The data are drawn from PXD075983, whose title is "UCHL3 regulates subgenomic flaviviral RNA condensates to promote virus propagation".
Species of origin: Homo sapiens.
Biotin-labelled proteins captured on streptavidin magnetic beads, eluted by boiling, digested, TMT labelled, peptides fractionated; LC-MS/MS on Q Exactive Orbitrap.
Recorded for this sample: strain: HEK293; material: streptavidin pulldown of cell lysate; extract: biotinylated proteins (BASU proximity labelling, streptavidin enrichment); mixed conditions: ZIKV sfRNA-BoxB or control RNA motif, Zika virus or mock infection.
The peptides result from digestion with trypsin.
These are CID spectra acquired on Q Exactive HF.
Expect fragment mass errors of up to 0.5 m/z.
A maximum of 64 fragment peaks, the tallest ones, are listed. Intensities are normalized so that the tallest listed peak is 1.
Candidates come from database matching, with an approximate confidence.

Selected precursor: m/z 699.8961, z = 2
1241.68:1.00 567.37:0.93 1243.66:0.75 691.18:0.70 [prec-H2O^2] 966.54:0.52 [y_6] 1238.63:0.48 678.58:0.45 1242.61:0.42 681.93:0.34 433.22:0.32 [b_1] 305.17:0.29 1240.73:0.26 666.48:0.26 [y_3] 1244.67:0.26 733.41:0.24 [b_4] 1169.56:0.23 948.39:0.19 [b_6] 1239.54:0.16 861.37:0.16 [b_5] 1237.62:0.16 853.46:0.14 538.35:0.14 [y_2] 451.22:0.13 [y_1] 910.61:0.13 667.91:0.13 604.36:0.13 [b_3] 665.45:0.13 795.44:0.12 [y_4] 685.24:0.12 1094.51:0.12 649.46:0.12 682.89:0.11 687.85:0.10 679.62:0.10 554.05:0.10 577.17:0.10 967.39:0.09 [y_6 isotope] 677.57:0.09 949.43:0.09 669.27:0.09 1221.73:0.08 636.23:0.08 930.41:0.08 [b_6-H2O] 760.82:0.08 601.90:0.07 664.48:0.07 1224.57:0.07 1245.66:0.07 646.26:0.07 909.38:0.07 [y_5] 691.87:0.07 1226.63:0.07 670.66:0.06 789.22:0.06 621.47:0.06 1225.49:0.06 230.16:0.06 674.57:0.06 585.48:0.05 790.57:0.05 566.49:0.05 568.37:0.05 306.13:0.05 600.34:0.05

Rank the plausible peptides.
[TMTpro]-QGNEQSK[TMTpro] - 0.99

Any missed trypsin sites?
None were missed.